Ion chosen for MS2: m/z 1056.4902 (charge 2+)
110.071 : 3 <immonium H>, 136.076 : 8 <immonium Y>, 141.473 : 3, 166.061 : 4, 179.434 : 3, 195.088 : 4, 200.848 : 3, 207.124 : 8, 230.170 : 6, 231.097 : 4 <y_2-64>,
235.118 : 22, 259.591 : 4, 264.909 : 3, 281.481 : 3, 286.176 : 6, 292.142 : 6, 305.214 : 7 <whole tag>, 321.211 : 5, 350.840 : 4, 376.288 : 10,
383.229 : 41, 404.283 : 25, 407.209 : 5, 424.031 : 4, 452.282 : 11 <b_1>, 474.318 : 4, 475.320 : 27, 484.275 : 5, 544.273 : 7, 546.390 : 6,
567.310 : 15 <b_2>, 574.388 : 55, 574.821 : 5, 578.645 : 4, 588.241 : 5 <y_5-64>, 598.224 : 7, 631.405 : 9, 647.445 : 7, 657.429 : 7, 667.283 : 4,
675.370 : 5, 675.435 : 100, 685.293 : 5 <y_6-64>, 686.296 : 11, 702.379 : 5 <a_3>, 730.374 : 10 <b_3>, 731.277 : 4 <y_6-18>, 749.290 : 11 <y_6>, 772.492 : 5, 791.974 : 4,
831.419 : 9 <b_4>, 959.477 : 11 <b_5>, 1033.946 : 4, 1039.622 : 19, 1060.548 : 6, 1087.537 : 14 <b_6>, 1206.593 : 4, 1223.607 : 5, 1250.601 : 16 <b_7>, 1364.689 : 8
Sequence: (tmtpro)-FDYTQQYIPHGYM(ox)E
Estimated confidence: 65%
Alternatives: (tmtpro)-FDYTQQYIP(ox)HGYME, probability 20%; (tmtpro)-FDYTQQYIPH(ox)GYME, probability 10%
These differ only in where the modification sits.

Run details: Origin (species): Mus musculus. Experimental condition: strain: C57BL/6J; genotype: wild type; mixed in run: ages 6, 15, 24 and 30 months. Proteins were cut into peptides with trypsin. The instrument was Orbitrap Fusion Lumos.